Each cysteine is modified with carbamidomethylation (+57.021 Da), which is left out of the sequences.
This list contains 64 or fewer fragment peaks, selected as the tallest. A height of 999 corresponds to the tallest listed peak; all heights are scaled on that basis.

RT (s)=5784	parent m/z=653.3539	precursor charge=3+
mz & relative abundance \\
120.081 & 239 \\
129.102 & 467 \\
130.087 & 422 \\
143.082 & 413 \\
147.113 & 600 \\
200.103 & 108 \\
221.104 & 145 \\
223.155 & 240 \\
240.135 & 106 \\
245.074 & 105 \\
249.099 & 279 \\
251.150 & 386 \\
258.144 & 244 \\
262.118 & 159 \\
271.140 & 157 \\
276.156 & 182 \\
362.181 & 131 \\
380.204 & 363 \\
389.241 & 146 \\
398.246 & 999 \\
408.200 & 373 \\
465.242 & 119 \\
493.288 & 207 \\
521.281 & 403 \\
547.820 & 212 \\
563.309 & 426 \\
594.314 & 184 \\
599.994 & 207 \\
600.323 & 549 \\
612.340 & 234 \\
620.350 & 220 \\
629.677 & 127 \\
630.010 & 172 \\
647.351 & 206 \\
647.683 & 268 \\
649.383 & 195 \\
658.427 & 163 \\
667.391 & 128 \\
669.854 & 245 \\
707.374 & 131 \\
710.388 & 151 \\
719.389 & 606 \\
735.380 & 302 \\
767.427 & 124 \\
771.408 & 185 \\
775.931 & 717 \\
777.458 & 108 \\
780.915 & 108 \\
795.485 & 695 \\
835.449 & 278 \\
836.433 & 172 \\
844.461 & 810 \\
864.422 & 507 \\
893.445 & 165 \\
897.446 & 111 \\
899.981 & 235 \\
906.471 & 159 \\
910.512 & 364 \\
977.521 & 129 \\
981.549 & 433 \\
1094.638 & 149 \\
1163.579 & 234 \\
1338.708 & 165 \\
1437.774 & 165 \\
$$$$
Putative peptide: QHQENVKLQAE[Methyl]IHELK
Certainty: very low
Observed mass: 1957.040 Da
Fragment matches: 147.113 = y1, 864.422 = b7, 129.102 = y1-H2O, 981.549 = y8, 130.087 = y1-NH3, 249.099 = b2-NH3, 647.683 = p-NH3^3, 547.820 = y9^2, 647.351 = p-H2O^3, 906.471 = b15^2, 262.118 = b4^2, 1094.638 = y9, 389.241 = y3, 977.521 = b8

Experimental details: Proteins were proteolysed with trypsin. The mass spectrometer was Q Exactive HF.